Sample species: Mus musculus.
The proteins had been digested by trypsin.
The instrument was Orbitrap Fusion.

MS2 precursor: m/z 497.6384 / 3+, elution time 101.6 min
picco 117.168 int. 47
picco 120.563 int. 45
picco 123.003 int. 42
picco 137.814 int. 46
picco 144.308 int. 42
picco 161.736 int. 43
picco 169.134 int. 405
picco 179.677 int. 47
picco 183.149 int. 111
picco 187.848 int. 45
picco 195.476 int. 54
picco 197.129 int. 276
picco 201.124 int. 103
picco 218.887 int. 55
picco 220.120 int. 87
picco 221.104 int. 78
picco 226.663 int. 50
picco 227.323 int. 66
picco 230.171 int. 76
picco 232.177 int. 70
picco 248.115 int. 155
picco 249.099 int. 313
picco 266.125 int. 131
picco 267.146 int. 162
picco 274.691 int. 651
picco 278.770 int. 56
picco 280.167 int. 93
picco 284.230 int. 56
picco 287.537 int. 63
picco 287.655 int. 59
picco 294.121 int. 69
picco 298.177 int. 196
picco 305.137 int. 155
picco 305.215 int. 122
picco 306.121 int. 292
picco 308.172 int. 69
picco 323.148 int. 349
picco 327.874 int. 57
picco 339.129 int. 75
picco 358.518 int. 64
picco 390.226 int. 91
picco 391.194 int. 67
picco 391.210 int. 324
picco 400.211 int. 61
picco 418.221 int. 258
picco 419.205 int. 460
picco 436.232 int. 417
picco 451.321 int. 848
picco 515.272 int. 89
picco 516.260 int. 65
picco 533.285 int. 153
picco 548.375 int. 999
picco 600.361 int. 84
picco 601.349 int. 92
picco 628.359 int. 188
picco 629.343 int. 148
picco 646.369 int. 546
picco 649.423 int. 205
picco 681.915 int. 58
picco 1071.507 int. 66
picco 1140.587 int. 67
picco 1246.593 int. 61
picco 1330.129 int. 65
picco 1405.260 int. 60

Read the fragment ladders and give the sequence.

The neutral mass of the precursor (m/z 497.6384, 3+) is 1489.893 Da.

y series (read from the C-terminus; start 19.018, water plus a proton):
y1 451.321: +432.303 = K(+304.21)
y2 548.375: +97.054 = P
y3 649.423: +101.048 = T
Gap from the last y ion to MH+: 841.48 = a gap, left open

Here is the b series, read from the N-terminus and starting from a proton (1.007):
b2 266.125: +265.118 = a gap (could be H + Q, in either order)
b3 323.148: +57.023 = G
b4 436.232: +113.084 = L/I
b5 533.285: +97.053 = P
b6 646.369: +113.084 = L/I

Between the cleavages of b 646.369 and y 649.423, by the precursor mass: 196.12 = a gap (could be P + V, in either order)

That gives {265.118}GLPL{196.12}TPK[TMTpro]; these steps do not settle the rest. Leu and Ile weigh the same, so both are written L.

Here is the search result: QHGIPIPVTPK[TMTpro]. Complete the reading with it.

QH accounts for the 265.118 gap (calc. 265.117).
PV accounts for the 196.12 gap (calc. 196.121).
Whole peptide: calculated 1489.894 Da, measured 1489.893.

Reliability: 99%
Annotated peaks: {"169.134": "internal PV-CO", "197.129": "internal PV", "201.124": "internal VT", "248.115": "b2-H2O", "249.099": "b2-NH3", "266.125": "b2", "267.146": "b5^2", "274.691": "y2^2", "280.167": "internal PVT-H2O", "298.177": "internal PVT", "305.137": "b3-H2O", "305.215": "whole tag", "306.121": "b3-NH3", "308.172": "internal HGI", "323.148": "b3", "418.221": "b4-H2O", "419.205": "b4-NH3", "436.232": "b4", "451.321": "y1", "515.272": "b5-H2O", "516.260": "b5-NH3", "533.285": "b5", "548.375": "y2", "628.359": "b6-H2O", "629.343": "b6-NH3", "646.369": "b6", "649.423": "y3"}